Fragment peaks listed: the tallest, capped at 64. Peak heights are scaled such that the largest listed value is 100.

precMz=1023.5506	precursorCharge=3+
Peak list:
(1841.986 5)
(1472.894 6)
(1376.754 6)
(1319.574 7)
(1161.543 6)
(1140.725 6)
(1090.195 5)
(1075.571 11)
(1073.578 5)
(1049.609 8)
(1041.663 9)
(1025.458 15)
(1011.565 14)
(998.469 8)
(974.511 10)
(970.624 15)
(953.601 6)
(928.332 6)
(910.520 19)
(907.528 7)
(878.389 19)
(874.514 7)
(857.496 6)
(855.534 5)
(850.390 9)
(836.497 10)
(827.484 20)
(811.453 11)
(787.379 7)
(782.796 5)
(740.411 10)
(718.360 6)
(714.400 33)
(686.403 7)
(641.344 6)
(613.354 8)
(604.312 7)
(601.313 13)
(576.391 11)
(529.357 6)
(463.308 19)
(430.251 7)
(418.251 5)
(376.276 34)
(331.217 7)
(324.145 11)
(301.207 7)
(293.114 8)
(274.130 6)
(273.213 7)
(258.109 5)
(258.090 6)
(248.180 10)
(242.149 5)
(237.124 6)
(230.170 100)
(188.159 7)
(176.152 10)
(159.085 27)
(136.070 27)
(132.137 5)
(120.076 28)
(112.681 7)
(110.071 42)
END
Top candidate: (tmt)-AENGLLM(ox)TPC(cam)YTANFVAPEVLK(tmt)R
Conf.: near certain, 99%
Modified residues: a TMT 6/10/11-plex tag on the N-terminus, oxidation on M7, carbamidomethylation on C10 and a TMT 6/10/11-plex tag on K22; Elemental formula: C131[13C]8H224N32[15N]2O39S2; Error: +1.9 ppm; Cleavages seen: 11 of 22; Residues the ladder does not order: N3-G4, P9-T12, A13-F15, P18-R23
Explained peaks: 230.17 whole tag, 273.21 a1, 301.21 b1, 430.25 b2, 601.31 b4, 686.40 a5, 714.40 b5, 827.48 b6, 910.52 b7-64, 953.60 y6-17, 970.62 y6, 974.51 b7, 1011.57 b8-64, 1041.66 y7, 1075.57 b8, 1140.73 y8, 1472.89 y11

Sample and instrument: Sample origin: Homo sapiens. Sample details: material: secretome (cell culture supernatant). The proteins were cleaved with trypsin. MS instrument: Q Exactive.